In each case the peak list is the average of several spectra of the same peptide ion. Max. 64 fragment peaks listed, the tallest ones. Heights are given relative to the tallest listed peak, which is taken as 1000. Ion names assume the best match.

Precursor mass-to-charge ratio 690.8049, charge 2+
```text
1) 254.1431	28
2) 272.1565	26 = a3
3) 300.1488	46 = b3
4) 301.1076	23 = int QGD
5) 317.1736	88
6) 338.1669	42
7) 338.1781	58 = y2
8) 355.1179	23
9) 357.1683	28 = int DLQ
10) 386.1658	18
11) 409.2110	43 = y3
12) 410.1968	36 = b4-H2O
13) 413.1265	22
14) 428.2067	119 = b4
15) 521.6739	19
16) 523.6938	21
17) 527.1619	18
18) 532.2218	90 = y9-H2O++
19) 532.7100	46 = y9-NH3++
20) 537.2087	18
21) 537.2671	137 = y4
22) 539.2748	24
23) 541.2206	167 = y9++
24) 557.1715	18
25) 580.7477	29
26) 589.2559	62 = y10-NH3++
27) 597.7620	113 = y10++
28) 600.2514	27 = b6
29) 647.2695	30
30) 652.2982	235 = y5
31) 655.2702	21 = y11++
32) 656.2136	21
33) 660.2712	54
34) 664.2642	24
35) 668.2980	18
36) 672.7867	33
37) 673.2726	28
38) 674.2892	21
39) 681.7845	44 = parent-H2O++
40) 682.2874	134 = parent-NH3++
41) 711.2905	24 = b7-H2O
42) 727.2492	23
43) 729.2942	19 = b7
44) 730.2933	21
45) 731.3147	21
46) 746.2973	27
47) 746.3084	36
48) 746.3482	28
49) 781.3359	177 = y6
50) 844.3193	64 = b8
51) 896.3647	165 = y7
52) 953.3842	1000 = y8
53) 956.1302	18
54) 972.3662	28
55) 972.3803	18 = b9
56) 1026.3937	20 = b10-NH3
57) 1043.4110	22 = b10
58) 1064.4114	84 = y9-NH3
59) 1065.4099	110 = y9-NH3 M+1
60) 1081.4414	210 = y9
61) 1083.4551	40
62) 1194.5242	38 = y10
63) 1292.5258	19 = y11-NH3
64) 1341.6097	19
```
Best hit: ADLQGDEDQAYR (confidence 99%)
Mods: none
Molecular formula: C56H85N17O24
Calculated monoisotopic mass: 1379.5953 Da

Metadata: The analysed material came from Zea mays. Fragmentation = CID.